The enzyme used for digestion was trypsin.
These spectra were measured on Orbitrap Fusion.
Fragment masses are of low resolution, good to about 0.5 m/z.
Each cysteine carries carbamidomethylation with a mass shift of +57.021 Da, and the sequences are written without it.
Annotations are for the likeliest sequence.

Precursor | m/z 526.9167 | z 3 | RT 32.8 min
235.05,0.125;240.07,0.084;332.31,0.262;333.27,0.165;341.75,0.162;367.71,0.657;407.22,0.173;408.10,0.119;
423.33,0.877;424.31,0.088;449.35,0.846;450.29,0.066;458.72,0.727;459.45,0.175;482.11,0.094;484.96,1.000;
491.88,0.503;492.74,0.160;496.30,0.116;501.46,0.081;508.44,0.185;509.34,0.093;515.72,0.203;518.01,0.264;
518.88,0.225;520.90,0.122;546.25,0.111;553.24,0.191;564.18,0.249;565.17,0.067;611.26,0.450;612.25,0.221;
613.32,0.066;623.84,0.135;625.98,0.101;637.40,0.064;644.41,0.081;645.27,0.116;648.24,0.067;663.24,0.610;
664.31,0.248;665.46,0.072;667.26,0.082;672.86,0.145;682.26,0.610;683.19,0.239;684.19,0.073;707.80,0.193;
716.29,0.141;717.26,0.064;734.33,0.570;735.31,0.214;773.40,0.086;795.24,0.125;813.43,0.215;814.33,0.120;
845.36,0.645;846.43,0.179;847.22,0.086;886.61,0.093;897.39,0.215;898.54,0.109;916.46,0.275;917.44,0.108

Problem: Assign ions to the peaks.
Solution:
- b(9)(2+), 484.96
- y(7)(2+), 423.33
- b(8)(2+), 449.35
- y(8)(2+), 458.72
- b(7)(2+), 367.71
- y(7), 845.36
- b(6), 663.24
- y(6), 682.26
- b(7), 734.33
- y(5), 611.26
- y(8), 916.46
- b(5), 564.18
- y(6) isotope, 683.19
- y(5) isotope, 612.25
- b(8), 897.39
- b(7) isotope, 735.31
- b(13)-H2O(2+), 707.80
- y(9)(2+), 508.44
- y(7) isotope, 846.43
- y(6)(2+), 341.75
- y(12)(2+), 672.86
- b(11)(2+), 623.84
- b(2), 235.05
- prec-H2O(3+), 520.90
- b(6)-H2O, 645.27
- y(4), 496.30
- b(8) isotope, 898.54
- y(8) isotope, 917.44
- b(12)(2+), 667.26
- b(5) isotope, 565.17

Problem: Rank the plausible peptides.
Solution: SFDDVVAYADYSVK (confidence 0.99)